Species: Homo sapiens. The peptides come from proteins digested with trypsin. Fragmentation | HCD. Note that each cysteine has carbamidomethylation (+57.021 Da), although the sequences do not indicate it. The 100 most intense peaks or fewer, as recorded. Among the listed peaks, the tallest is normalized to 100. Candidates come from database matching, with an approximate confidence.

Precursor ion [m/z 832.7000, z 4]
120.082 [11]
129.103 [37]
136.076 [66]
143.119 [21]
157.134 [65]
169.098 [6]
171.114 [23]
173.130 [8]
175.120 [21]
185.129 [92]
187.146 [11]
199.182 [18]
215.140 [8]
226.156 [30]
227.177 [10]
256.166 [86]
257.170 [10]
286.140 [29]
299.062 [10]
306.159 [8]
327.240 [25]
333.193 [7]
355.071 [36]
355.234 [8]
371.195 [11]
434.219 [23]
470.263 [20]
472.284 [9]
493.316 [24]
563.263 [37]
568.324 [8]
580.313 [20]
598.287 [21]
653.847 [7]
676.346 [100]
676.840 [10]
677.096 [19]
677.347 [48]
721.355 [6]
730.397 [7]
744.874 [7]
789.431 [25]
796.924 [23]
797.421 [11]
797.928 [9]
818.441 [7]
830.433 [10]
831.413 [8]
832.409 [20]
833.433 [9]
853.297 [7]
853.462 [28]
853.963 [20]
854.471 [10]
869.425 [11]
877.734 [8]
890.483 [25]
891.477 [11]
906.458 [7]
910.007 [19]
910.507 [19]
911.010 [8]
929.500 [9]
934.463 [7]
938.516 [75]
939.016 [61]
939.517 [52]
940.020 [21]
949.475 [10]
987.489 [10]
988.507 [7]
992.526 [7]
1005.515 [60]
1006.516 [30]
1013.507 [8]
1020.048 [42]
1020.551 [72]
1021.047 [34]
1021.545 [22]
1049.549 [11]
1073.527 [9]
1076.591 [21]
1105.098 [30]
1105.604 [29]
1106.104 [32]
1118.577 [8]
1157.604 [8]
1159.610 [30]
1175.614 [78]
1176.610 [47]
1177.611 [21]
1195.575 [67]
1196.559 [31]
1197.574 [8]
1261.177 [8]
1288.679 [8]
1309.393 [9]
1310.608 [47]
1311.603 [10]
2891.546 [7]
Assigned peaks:
y1 175.120
y2 306.159
y3 434.219
y4 563.263
y5 676.346
y6 789.431
y7 890.483
y8 1005.515
y10 1175.614
b2 226.156
b5 493.316
b15^2 796.924
b16^2 853.462
b17^2 910.007
b18^2 938.516
b19^2 1020.048
b20^2 1076.591
b21^2 1105.098
y8-H2O 987.489
y10-H2O 1157.604
b24-NH3^2 1261.177
int AV-CO 143.119
int PA 169.098
int AV 171.114
int TI-CO 187.146
int LL-CO 199.182
int TI 215.140
int LL 227.177
int GID 286.140
int IEQ 371.195
Y immonium 136.076
y5 iso1 677.347
b15^2 iso1 797.421
b15^2 iso2 797.928
b16^2 iso1 853.963
b16^2 iso2 854.471
b17^2 iso1 910.507
b17^2 iso2 911.010
b18^2 iso1 939.016
b18^2 iso2 939.517
b18^2 iso3 940.020
y8 iso1 1006.516
b19^2 iso1 1020.551
b19^2 iso2 1021.047
b19^2 iso3 1021.545
b21^2 iso1 1105.604
b21^2 iso2 1106.104
y10 iso1 1176.610
y10 iso2 1177.611
Ranked matches:
* PKPAVPMKPMSINSNLLGYIGIDTIIEQMR selected as M+1 (strong)
Mods: none
Formula: C148H248N38O42S3
Matched intensity: 61%
From protein: Neuronal-specific septin-3 (SEPTIN3, Q9UH03)
Protein's organism: Homo sapiens
Measured neutral mass: 3326.771 Da (M+1 peak)
Residues whose order the peaks leave open: P1-K2, P3-V5, P6-N15